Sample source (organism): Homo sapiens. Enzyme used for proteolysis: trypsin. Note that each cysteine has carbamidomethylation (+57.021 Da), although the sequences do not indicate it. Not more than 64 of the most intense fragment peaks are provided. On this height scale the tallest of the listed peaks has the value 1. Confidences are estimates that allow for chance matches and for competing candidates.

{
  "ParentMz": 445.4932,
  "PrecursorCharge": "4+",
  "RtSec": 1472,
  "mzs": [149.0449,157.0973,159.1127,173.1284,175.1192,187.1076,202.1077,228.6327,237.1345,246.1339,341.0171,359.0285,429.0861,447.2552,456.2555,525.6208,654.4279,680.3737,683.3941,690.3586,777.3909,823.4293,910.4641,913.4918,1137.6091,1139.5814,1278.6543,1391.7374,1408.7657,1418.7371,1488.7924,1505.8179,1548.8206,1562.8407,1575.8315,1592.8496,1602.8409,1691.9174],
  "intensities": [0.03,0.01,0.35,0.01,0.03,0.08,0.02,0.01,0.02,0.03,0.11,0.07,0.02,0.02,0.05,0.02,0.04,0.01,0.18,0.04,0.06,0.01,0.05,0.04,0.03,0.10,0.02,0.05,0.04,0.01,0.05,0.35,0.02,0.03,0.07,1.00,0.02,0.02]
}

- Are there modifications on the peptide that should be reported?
  None.

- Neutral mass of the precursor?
  First m/z − 1.00728, then × 4: 1777.944 Da.

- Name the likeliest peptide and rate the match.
  SVSPLRPETEARPPSR
Confidence: 99%

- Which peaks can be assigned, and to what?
  175.1192 = y1, 456.2555 = y4, 228.6327 = y4 2+, 683.3941 = y6, 913.4918 = y8, 1139.5814 = y10, 1408.7657 = y12, 1505.8179 = y13, 1592.8496 = y14, 1691.9174 = y15, 187.1076 = b2, 1278.6543 = y11-NH3, 1391.7374 = y12-NH3, 1488.7924 = y13-NH3, 1575.8315 = y14-NH3, 159.1127 = a2

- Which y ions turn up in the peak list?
  y1, y4, y6, y8, y10, y12, y13, y14 and y15.

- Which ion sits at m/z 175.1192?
  That peak, m/z 175.1192, is y1: the last residue (R), charge 1+.